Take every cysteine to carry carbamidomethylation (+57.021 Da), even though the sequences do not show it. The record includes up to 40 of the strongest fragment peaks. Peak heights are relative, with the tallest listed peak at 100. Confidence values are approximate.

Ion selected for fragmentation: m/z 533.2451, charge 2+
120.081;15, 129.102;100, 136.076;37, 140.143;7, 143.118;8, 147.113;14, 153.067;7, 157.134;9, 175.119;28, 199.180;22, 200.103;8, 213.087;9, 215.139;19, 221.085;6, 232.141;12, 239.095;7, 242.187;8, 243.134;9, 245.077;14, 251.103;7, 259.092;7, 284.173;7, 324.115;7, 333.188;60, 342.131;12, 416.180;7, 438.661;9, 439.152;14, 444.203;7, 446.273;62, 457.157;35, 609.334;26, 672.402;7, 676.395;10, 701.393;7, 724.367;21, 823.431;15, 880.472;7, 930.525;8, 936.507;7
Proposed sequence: [Gln->pyro-Glu]-QTEDYITGR
Probability correct: 99%
Other possibilities: none found
Elemental formula: C45H68N12O18 | Calculated mass: 1064.4775 Da | Bonds covered: 7 of 8 | Precursor neutral mass: 1064.476 Da
Peaks accounted for: Y immonium = 136.08; y1+ = 175.12; b2+ = 213.09; internal IT = 215.14; y2+ = 232.14; internal ED = 245.08; y3+ = 333.19; b3+ = 342.13; y4+ = 446.27; b4+ = 457.16; y5+ = 609.33; y6+ = 724.37

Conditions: Digest: trypsin. Which instrument and fragmentation? LTQ Orbitrap Elite and HCD.